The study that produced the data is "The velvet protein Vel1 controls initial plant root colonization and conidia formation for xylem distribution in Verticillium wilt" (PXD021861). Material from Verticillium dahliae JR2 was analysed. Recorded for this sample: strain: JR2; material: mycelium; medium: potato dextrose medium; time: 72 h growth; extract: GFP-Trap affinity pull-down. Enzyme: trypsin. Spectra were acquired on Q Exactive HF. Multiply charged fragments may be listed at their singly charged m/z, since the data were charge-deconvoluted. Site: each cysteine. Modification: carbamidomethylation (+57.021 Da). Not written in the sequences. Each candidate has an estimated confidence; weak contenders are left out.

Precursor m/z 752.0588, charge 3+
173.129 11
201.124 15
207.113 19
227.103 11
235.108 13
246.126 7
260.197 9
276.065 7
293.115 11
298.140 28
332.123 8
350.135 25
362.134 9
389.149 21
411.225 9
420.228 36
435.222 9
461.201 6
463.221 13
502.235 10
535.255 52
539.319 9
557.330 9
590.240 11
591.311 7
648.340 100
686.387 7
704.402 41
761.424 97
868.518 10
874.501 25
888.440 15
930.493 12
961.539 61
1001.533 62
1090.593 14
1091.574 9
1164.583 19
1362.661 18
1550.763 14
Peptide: FSDLKIPEAYESLILDCLK - 0.99
Elemental formula: C103H164N22O32S
Theoretical neutral mass: 2253.1603 Da
Precursor error: -2.5 ppm
Intensity explained: 85%
Backbone bonds with an ion: 14 of 18
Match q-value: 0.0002
Source protein: Glucose-6-phosphate 1-dehydrogenase (BJF96_g4706, A0A2J8CK83)
Protein positions: 411-429
Measured neutral mass: 2253.155 Da
Peaks accounted for:
- 173.129: int SL-CO
- 201.124: int SL
- 207.113: a2
- 227.103: int PE
- 235.108: b2
- 260.197: y2
- 276.065: int DC
- 293.115: int YE
- 298.140: int PEA
- 332.123: b3-H2O
- 350.135: b3
- 389.149: int LDC
- 411.225: int IPEA
- 420.228: y3
- 435.222: a4
- 461.201: int PEAY
- 463.221: b4
- 502.235: int ILDC
- 535.255: y4
- 591.311: b5
- 648.340: y5
- 686.387: b6-H2O
- 704.402: b6
- 761.424: y6
- 874.501: y7
- 930.493: b8
- 961.539: y8
- 1001.533: b9
- 1362.661: b12-H2O